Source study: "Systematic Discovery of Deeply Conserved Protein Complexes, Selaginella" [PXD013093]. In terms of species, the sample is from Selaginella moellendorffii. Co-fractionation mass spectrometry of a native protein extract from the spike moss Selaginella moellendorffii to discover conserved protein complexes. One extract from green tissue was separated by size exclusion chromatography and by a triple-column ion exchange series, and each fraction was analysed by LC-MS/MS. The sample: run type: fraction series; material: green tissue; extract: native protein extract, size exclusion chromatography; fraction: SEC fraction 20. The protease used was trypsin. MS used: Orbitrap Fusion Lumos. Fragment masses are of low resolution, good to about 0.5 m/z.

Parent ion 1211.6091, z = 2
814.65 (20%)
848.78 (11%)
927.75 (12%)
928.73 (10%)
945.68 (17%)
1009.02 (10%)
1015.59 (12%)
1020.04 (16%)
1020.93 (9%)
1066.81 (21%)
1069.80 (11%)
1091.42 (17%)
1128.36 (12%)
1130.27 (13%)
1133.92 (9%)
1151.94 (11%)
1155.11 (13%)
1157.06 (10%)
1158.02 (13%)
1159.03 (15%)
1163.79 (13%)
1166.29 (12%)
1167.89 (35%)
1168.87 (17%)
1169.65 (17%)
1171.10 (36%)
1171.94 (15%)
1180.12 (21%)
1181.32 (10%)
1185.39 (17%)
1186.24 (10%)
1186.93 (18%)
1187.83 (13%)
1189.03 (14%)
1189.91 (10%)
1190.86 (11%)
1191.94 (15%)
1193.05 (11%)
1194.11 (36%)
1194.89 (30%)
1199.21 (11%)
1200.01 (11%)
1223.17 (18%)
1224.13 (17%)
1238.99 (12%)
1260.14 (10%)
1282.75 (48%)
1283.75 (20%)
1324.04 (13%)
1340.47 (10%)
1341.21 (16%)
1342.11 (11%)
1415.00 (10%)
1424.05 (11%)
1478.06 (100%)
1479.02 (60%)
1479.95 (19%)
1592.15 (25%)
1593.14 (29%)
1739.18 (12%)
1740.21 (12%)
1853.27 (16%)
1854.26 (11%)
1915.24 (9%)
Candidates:
1. QIQSLNFNPGGVTSM(+15.99)LQVVDMK (55%)
2. QIQSLNFNPGGVTSMLQVVDM(+15.99)K (35%)
Neutral mass: 2421.204 Da
Ions assigned, taking the likeliest candidate: b7-NH3 or y7-H2O 814.65, b8-H2O 927.75, b8 945.68, y9 1066.81, y20^2 1091.42, y10 1167.89, y10 13C 1168.87, y12 1324.04, y14 1478.06, y14 13C 1479.02, y15 1592.15, y15 13C 1593.14, y16 1739.18, y16 13C 1740.21, y17 1853.27, y17 13C 1854.26